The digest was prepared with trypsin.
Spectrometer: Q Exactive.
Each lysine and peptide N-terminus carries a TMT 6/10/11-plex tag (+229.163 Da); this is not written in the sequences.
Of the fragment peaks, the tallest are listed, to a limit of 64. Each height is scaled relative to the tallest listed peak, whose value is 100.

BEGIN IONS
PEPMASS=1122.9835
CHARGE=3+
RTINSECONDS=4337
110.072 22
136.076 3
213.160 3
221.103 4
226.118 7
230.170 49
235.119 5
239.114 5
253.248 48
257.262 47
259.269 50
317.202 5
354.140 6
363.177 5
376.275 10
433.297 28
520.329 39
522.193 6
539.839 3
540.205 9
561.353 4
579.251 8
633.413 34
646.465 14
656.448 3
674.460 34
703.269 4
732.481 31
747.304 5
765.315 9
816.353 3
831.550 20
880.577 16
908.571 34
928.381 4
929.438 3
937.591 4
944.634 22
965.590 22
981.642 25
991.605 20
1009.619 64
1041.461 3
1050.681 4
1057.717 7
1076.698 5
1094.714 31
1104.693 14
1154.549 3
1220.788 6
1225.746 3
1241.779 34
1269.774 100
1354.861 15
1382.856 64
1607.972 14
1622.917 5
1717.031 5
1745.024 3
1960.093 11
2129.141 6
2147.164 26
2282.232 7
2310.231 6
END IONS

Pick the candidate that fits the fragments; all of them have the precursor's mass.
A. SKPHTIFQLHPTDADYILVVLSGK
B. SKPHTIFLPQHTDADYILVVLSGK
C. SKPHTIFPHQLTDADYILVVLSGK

B = SKPHTIFLPQHTDADYILVVLSGK.

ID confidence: firm, 99%
Assigned peaks:
imm H: 110.072
imm Y: 136.076
internal-LV: 213.160
internal-HT-H2O: 221.103
internal-PQ: 226.118
whole tag: 230.170
internal-PH: 235.119
internal-HT: 239.114
b1: 317.202
internal-HTD: 354.140
internal-PQH: 363.177
y1: 376.275
y2: 433.297
y3: 520.329
internal-PQHTD: 579.251
y4: 633.413
a2: 646.465
b2-H2O: 656.448
b2: 674.460
y5: 732.481
y6: 831.550
a4: 880.577
b4: 908.571
y7: 944.634
b5-H2O: 991.605
b5: 1009.619
y8: 1057.717
b6-H2O: 1104.693
y9: 1220.788
a7: 1241.779
b7: 1269.774
a8: 1354.861
b8: 1382.856
b10: 1607.972
y13: 1622.917
a11: 1717.031
b11: 1745.024
b15-H2O: 2129.141
b15: 2147.164
a16: 2282.232
b16: 2310.231